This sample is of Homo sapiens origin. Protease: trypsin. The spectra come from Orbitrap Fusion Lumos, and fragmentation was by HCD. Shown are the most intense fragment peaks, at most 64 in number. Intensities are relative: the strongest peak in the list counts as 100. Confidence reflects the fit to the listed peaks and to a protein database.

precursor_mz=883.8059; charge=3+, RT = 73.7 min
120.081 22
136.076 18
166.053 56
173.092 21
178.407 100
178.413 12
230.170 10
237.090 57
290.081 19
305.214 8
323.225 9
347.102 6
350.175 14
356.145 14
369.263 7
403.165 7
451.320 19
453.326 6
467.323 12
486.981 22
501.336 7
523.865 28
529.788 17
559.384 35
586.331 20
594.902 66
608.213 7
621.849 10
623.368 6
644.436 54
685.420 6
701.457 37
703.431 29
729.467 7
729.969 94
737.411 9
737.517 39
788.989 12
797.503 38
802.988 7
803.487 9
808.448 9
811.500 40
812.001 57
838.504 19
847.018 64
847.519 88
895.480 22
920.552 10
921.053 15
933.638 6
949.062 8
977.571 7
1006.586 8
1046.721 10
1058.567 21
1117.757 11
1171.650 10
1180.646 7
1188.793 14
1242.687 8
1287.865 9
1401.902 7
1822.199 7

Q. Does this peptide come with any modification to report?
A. Modified: yes (a TMTpro tag on the N-terminus, a TMTpro tag on K1, carbamidomethylation on C16 and oxidation on M20).

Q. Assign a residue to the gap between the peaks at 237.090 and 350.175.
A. The gap comes to 113.085. The residue that fits is leucine or isoleucine (L/I), residue mass 113.084.

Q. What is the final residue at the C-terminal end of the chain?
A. Methionine (M).

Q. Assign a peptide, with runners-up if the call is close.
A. [TMTpro]-K[TMTpro]PVIAAVNGYAFGGGC[Carbamidomethyl]ELAM[Oxidation] (very high)

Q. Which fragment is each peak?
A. {"y1": 166.053, "y2": 237.090, "y3": 350.175, "b1": 737.517, "b1++": 369.263, "b3": 933.638, "b3++": 467.323, "b4": 1046.721, "b4++": 523.865, "b5": 1117.757, "b5++": 559.384, "b6": 1188.793, "b6++": 594.902, "b7": 1287.865, "b7++": 644.436, "b8": 1401.902, "b8++": 701.457, "b9++": 729.969, "b10++": 811.500, "b11++": 847.018, "b12++": 920.552, "b13++": 949.062, "b14++": 977.571, "b19++": 1242.687, "y2-CH4SO": 173.092, "b10-NH3++": 802.988, "b11-NH3++": 838.504, "int. C[Carbamidomethyl]E": 290.081, "int. GC[Carbamidomethyl]E": 347.102, "int. C[Carbamidomethyl]EL": 403.165, "imm(F)": 120.081, "imm(Y)": 136.076, "cleaved tag": 305.214, "b10-NH3++ isotope": 803.487, "b10++ isotope": 812.001, "b11++ isotope": 847.519, "b12++ isotope": 921.053}